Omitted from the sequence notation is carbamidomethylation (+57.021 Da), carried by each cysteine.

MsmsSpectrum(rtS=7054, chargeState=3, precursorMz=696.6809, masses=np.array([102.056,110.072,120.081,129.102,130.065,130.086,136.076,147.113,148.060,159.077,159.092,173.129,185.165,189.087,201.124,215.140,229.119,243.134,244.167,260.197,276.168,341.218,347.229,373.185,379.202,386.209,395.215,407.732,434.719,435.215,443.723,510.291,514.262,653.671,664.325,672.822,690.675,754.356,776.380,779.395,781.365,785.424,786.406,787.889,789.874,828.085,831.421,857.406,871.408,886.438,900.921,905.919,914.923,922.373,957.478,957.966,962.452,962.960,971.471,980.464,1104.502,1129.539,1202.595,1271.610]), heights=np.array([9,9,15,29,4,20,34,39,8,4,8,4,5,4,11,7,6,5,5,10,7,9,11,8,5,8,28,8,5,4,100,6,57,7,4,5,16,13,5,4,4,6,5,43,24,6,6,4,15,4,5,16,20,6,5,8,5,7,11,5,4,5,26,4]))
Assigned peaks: {"147.113": "y1", "260.197": "y2", "347.229": "y3", "510.291": "y4", "831.421": "y7", "1202.595": "y10", "787.889": "y13++", "653.671": "y16+++", "514.262": "b4", "386.209": "b6++", "886.438": "b7", "443.723": "b7++", "672.822": "b11++", "754.356": "b12++", "789.874": "b13++", "871.408": "b14++", "914.923": "b15++", "971.471": "b16++", "129.102": "y1-H2O", "130.086": "y1-NH3", "434.719": "b7-H2O++", "781.365": "b13-NH3++", "905.919": "b15-H2O++", "962.452": "b16-H2O++", "102.056": "a1", "690.675": "precursor-H2O+++", "173.129": "internal SL-CO", "201.124": "internal SL", "215.140": "internal EL-CO", "229.119": "internal ID", "243.134": "internal EL", "373.185": "internal DTR", "136.076": "Y immonium", "962.960": "b16-H2O++ M+1"}
Peptide matches:
* ERIDTRN[Deamidated]ELESYAYSLK, probability 99%
PTMs: deamidation on N7
Theoretical neutral mass: 2087.0171 Da
Cleavages seen: 11 of 16
From protein: Endoplasmic reticulum chaperone BiP (HSPA5, P11021)
Taxon: Homo sapiens
Precursor neutral mass: 2087.021 Da
Residues whose order the peaks leave open: R2-D4, T5-R6, E8-E10

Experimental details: Species: Homo sapiens. Sample conditions: method: Q Exactive, LC-MS/MS. Peptides were produced with trypsin as the protease. Acquired with HCD fragmentation.